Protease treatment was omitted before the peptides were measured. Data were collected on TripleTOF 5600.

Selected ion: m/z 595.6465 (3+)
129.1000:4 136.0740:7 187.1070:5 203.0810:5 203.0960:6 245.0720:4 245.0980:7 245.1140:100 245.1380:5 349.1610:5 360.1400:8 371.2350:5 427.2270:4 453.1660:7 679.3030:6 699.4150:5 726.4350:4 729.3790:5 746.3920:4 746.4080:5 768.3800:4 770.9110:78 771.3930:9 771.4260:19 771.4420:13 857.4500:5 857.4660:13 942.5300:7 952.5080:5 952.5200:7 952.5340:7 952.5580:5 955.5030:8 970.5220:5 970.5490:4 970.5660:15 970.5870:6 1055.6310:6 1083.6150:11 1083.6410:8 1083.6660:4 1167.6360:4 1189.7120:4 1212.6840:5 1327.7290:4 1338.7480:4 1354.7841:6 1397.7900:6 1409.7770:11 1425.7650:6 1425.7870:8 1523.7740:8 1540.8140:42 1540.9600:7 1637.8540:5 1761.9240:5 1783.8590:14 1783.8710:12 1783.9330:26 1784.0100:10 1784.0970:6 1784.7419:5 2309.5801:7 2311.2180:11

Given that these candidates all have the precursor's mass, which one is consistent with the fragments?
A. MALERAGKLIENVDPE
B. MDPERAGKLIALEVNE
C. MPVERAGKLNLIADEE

Option A. For the b and y ions, the match counts are 12 for A, 1 for B and 2 for C.

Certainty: 99%
Identified fragments: 245.1140: y2+; 360.1400: y3+; 203.0810: b2+; 729.3790: b7+; 857.4660: b8+; 970.5490: b9+; 1083.6410: b10+; 1212.6840: b11+; 1425.7870: b13+; 1540.8140: b14+; 770.9110: b14++; 1637.8540: b15+; 952.5340: b9-H2O+; 1523.7740: b14-NH3+; 1397.7900: a13+